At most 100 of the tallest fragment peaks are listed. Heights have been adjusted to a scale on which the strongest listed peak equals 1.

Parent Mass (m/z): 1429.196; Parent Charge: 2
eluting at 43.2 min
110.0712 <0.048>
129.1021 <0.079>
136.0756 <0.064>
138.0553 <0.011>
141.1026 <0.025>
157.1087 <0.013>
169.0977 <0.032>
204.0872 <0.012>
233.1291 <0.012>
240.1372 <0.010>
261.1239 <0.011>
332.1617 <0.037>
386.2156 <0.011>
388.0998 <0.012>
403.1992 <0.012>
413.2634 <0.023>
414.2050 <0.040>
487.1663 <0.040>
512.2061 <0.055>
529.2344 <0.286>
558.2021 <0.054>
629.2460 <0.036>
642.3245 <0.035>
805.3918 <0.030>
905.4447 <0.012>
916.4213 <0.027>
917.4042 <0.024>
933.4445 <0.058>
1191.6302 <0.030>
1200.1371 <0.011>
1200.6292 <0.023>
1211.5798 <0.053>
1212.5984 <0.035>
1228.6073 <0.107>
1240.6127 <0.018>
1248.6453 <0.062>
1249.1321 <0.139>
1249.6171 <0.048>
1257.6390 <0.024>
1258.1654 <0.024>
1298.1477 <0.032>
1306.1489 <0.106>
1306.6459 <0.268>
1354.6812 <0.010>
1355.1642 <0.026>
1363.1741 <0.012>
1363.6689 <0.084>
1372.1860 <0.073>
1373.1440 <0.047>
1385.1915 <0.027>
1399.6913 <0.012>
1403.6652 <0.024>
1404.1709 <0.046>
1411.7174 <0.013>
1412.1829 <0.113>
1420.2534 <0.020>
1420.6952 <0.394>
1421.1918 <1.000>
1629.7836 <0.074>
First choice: RQEDIYQPNSAVLDVVIFHRDDNN
Estimated confidence: fairly high, 90%
Modifications: none; Elemental formula: C123H189N37O42; Matched intensity: 68%; Backbone bonds with an ion: 10 of 23; Species: Diaphorina citri; Observed mass: 2856.377 Da
Fragment assignments: y7+ at 917.40; y10+ at 1228.61; b3+ at 414.21; b4+ at 529.23; b5+ at 642.32; b6+ at 805.39; b7+ at 933.44; b14+ at 1629.78; b21++ at 1248.65; b22++ at 1306.15; b23++ at 1363.17; y10-NH3+ at 1211.58; b4-NH3+ at 512.21; b7-NH3+ at 916.42; b16-H2O++ at 905.44; b23-NH3++ at 1354.68; a3+ at 386.22; parent-NH3++ at 1420.70; H immonium at 110.07; Y immonium at 136.08; b22++ M+1 at 1306.65; parent-NH3++ M+1 at 1421.19

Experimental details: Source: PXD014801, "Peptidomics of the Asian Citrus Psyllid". Source species: Diaphorina citri. Was there a digestion step? No, the peptides were measured without protease treatment. Spectra from Orbitrap Fusion Lumos.